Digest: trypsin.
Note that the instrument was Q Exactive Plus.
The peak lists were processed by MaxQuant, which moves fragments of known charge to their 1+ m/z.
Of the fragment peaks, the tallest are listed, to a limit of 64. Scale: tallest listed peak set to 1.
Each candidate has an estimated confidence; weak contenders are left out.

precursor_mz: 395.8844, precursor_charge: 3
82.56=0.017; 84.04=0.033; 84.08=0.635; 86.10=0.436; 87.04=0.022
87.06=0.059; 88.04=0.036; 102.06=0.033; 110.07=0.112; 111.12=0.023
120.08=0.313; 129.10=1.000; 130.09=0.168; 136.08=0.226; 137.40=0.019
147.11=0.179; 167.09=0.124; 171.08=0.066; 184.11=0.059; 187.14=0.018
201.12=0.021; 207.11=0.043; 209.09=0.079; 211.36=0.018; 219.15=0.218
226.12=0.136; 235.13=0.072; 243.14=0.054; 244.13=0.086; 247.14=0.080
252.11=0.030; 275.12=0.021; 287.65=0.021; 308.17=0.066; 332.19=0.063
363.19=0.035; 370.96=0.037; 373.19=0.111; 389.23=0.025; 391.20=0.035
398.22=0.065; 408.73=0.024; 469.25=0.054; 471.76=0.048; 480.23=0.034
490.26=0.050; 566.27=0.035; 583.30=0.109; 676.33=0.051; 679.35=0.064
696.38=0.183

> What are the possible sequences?
DKFVLNHNAK
Chance of being right: 99%

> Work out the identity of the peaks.
84.08 (Imm-K-NH3) | 86.10 (Imm-L/I) | 87.06 (Imm-N) | 88.04 (a1) | 110.07 (Imm-H) | 120.08 (Imm-F) | 129.10 (y1-H2O) | 130.09 (y1-NH3) | 147.11 (y1) | 201.12 (y2-NH3) | 219.15 (FV-CO internal) | 226.12 (b2-H2O) | 235.13 (y4++) | 244.13 (b2) | 247.14 (FV internal) | 252.11 (NH internal) | 332.19 (y3) | 373.19 (b3-H2O) | 391.20 (b3) | 398.22 (y7++) | 469.25 (y4) | 471.76 (y8++) | 490.26 (b4) | 566.27 (y5-NH3) | 583.30 (y5) | 679.35 (y6-NH3) | 696.38 (y6)

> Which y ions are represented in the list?
y1, y3, y4, y5, y6, y7 and y8.

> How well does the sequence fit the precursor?
The calculated m/z comes out at 395.8840, for an error of +1.0 ppm.